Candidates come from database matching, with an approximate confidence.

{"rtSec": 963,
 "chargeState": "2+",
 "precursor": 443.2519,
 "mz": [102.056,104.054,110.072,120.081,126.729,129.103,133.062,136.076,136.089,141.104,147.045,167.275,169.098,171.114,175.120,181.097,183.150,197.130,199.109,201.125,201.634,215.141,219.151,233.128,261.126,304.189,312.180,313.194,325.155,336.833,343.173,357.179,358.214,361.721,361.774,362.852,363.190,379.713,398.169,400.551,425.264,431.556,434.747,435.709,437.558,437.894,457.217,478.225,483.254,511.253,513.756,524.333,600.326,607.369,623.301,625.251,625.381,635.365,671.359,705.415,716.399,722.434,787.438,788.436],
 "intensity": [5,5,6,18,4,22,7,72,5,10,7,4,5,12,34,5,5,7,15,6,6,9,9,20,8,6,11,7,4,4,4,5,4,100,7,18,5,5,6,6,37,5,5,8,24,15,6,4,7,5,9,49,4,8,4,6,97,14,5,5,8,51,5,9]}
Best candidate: YPTVLHR, secure
Mods: none | Elemental formula: C41H64N12O10 | Monoisotopic mass: 884.4868 Da | Cleavages seen: 6 of 6 | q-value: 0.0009 | Source protein: ATP-dependent helicase/nuclease subunit A (addA, A0A1M6H9V7) | Observed mass: 884.489 Da
Peaks accounted for: 175.120 y1 | 312.180 y2 | 425.264 y3 | 524.333 y4 | 625.381 y5 | 313.194 y5(2+) | 722.434 y6 | 361.721 y6(2+) | 261.126 b2 | 607.369 y5-18 | 304.189 y5-18(2+) | 233.128 a2 | 171.114 internal-PT-28 | 181.097 internal-PT-18 | 199.109 internal-PT | 201.125 internal-TV | 110.072 H immonium | 136.076 Y immonium

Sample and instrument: The origin of the sample is Desulfofundulus sp. TPOSR. Experimental condition: strain: TPOSR (DSM 110707); genome: GCF_011393055.1; material: cells; treatment: lactate (20 mM) as electron donor; time: mid-exponential phase. Protein digestion was performed with trypsin. The mass spectrometer used was Orbitrap Exploris 480, with HCD as the fragmentation method.